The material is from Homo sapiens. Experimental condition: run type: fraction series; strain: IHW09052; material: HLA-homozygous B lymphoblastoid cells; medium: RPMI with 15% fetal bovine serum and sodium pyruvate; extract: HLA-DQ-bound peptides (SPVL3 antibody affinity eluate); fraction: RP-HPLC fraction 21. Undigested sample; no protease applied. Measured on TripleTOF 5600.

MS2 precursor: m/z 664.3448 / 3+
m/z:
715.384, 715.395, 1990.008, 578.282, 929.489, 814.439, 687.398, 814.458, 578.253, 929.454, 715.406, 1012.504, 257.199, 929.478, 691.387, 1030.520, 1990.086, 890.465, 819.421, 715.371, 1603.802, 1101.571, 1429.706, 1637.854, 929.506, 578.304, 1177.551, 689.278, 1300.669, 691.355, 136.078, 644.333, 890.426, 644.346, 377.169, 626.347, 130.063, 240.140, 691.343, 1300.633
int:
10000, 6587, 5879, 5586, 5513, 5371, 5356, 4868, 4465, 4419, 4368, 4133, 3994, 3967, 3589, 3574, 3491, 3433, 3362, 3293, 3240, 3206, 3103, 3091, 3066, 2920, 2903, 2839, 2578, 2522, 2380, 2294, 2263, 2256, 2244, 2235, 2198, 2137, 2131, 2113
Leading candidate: LRSWTAVDTAAQISEQKS
Probability correct: 0.99
Elemental formula: C85H139N25O30
Theoretical neutral mass: 1990.0120 Da
Mass error: +0.3 ppm
Backbone bonds with an ion: 9 of 17
Source protein: HLA class I histocompatibility antigen, alpha chain E (HLA-E, P13747)
Location: 151-168
Taxon: Homo sapiens
Order not fixed by the main ion series: L1-T5, S14-S18
Ion assignments: {"y5": 578.282, "b11-NH3++": 578.304, "b5-H2O": 626.347, "b5": 644.346, "a6": 687.398, "y6": 691.355, "b6": 715.384, "b7": 814.458, "y7": 819.421, "y8": 890.465, "b8": 929.489, "b9-H2O": 1012.504, "b9": 1030.520, "b10": 1101.571, "y11": 1177.551, "b12": 1300.669}